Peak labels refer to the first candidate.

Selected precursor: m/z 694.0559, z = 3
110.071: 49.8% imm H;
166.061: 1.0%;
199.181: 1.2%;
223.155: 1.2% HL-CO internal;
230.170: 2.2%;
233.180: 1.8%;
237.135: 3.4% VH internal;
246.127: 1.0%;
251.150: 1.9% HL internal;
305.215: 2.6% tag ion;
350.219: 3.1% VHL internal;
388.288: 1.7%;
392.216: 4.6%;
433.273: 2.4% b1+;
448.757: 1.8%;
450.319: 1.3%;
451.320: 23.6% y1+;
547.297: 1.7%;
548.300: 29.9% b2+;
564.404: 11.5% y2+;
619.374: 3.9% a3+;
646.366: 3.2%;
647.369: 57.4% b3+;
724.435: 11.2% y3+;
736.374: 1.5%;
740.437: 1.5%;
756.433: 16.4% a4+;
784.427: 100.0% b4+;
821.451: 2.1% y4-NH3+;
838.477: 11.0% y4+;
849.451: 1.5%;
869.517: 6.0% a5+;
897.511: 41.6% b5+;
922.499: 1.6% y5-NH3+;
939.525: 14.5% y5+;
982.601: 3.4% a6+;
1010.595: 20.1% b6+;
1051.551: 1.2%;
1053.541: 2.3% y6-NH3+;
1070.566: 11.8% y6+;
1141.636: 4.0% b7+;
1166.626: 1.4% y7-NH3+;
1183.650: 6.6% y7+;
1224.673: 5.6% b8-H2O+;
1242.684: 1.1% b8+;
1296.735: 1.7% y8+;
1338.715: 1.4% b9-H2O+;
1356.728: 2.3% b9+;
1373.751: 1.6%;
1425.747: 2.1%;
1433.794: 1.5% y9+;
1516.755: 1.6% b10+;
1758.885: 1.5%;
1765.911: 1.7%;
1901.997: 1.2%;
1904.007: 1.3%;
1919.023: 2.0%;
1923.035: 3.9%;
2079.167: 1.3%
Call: (+304.21)-QDVHLLMTNC(+57.02)IK(+304.21) - confident, 99%
PTMs: a TMTpro tag on the N-terminus, carbamidomethylation on C10 and a TMTpro tag on K12; Formula: C78[13C]14H156N20[15N]4O25S2; Error: -0.3 ppm; Intensity explained: 91%; Backbone bonds with an ion: 11 of 11; Source protein: AP-1 complex subunit gamma (Ap1g1, A0A8I5Y697); Residues: 125-136; Taxon: Rattus norvegicus; Order not fixed by the main ion series: none

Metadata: The sample derives from Rattus norvegicus. The sample: material: hippocampus; time: aged (70 weeks old at start); tmt mix: ethanol gavage and water gavage rats; fraction: 9. Proteolysis was carried out with trypsin. Spectra were acquired on Q Exactive HF.